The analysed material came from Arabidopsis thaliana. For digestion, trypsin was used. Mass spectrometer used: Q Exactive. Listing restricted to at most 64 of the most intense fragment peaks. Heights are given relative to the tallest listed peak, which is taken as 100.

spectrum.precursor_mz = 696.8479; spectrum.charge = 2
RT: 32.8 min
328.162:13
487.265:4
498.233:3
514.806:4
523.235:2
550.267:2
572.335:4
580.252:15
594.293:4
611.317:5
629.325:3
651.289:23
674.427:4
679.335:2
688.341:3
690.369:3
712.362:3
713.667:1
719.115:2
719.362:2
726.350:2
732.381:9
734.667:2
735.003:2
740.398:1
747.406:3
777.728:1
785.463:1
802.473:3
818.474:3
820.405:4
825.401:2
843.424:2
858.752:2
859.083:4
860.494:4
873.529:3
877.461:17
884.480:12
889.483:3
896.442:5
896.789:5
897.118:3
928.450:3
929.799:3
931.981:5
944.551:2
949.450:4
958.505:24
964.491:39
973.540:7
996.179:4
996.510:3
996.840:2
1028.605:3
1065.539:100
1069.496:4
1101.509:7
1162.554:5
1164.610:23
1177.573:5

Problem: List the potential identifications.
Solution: NNVTSIIAGC[Carbamidomethyl]TSR (prob. 99%)

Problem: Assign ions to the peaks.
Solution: 328.162 = b3, 498.233 = b5-H2O, 523.235 = y4, 580.252 = y5, 611.317 = b6-H2O, 629.325 = b6, 651.289 = y6, 688.341 = precursor-NH3^2, 877.461 = y8, 964.491 = y9, 1065.539 = y10, 1164.610 = y11

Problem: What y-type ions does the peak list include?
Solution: y4, y5, y6, y8, y9, y10 and y11.

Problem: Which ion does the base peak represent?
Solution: For m/z 1065.539, the assignment is y10: the last 10 residues (TSIIAGCTSR), charge 1+.